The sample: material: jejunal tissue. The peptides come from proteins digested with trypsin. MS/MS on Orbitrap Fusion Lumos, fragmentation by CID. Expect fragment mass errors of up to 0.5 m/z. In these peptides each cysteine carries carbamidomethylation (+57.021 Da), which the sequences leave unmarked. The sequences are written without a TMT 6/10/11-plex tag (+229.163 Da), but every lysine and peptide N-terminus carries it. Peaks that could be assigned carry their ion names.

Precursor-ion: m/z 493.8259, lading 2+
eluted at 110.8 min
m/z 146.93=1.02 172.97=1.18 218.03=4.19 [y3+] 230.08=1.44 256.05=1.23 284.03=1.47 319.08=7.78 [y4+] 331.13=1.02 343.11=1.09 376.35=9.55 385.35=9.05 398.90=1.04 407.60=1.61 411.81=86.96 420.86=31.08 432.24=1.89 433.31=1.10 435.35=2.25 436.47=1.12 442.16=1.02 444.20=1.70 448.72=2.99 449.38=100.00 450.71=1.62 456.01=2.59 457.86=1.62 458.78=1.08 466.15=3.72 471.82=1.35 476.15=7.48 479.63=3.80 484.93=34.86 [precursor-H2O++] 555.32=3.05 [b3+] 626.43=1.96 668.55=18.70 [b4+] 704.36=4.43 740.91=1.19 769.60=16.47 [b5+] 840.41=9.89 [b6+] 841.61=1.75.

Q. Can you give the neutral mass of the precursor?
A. By the relation M = (m/z − 1.00728) × 2, M is 985.637 Da.

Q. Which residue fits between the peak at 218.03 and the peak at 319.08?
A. A gap of 101.05 fits threonine (T), residue mass 101.05.

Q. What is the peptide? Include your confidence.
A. LVIITAGA (firm, 99%)

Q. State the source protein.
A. L-lactate dehydrogenase C chain (Ldhc, P00342), residues 91 to 98; number of other genes with the same peptide: 1.

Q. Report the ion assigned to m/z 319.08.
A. The signal at m/z 319.08 corresponds to y4+, namely the last 4 residues (TAGA), charge 1+.